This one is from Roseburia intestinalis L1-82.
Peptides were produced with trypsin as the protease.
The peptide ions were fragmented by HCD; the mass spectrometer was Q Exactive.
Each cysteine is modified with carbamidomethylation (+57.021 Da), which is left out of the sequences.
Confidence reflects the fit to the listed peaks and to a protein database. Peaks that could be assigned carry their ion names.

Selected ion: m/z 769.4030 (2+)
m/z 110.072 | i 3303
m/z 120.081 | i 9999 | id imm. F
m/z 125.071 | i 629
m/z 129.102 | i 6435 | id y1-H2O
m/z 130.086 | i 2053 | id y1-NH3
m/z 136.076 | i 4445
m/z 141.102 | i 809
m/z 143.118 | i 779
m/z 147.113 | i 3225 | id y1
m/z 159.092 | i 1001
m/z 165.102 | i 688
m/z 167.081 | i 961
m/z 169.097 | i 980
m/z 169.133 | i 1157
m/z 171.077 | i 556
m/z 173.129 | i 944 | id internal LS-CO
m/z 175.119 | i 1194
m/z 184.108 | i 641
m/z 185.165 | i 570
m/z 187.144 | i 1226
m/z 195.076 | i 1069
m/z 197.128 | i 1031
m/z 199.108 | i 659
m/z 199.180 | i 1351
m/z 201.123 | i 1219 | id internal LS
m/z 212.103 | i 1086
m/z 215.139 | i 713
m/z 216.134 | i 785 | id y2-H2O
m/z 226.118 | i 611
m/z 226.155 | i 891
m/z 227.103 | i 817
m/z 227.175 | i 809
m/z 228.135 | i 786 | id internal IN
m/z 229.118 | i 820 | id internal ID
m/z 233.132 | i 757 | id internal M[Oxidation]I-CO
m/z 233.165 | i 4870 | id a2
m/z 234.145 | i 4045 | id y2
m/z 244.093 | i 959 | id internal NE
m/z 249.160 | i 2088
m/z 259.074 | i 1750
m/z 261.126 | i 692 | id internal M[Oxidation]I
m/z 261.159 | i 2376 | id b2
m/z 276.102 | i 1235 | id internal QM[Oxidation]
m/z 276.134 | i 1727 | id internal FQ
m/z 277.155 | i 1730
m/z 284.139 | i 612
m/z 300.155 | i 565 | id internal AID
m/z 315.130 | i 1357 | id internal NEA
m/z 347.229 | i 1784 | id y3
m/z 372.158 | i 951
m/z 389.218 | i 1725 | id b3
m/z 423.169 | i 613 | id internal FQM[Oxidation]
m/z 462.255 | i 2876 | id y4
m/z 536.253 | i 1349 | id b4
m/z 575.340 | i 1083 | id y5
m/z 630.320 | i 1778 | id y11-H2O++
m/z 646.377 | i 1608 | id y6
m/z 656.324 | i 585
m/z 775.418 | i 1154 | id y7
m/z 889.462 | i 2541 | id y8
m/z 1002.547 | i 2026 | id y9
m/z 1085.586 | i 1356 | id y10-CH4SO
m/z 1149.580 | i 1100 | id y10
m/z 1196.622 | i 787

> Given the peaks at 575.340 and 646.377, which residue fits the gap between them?
The spacing comes out at 71.037. That corresponds to alanine (A), residue mass 71.037.

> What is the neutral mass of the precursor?
Take the m/z, subtract 1.00728, multiply what remains by 2, and you get 1536.791 Da.

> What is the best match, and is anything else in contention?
{"LFQM[Oxidation]INEAIDLSK": "confident, 99%"}